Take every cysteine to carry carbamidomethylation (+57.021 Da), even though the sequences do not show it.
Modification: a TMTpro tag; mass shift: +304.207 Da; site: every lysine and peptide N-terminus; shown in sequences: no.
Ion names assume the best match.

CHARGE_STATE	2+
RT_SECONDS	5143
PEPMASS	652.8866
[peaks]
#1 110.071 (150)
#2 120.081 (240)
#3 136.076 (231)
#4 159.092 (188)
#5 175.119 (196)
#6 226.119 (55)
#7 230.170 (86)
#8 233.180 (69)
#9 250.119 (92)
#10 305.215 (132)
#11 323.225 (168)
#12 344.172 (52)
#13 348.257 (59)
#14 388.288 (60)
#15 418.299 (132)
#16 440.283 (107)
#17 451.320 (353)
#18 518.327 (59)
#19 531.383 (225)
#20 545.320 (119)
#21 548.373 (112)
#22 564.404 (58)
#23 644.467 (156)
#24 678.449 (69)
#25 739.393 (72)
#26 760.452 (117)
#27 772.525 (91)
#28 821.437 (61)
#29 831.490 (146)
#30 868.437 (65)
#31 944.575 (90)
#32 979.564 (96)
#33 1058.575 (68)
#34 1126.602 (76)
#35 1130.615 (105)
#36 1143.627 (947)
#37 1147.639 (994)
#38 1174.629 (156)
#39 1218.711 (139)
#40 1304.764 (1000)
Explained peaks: [(175.119, "y1"), (545.320, "y4"), (518.327, "b2"), (760.452, "b4"), (831.490, "b5"), (944.575, "b6"), (344.172, "y2-NH3"), (1304.764, "precursor"), (159.092, "Imm-W"), (305.215, "whole tag")]
Candidates, best first:
1) NVLEALWR [fairly high]
Chemical formula: C54[13C]7H98N14[15N]2O15
Monoisotopic mass: 1303.7573 Da
Precursor mass error: +1.0 ppm
Intensity explained: 28%
Cleavages seen: 5 of 7
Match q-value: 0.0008
Protein: Solute carrier family 25 member 28 (Slc25a28, G3V865)
Position in protein: 113-120
Species: Rattus norvegicus

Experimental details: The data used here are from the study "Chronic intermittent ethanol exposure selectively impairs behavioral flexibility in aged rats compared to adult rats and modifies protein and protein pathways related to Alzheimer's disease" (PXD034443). Species of origin: Rattus norvegicus. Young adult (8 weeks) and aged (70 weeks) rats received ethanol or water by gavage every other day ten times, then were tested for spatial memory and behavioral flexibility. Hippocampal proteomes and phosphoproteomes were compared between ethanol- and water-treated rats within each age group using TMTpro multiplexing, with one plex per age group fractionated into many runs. Sample details: material: hippocampus; time: aged (70 weeks old at start); tmt mix: ethanol gavage and water gavage rats; fraction: 5. Cleavage enzyme: trypsin. Instrument of acquisition: Q Exactive HF.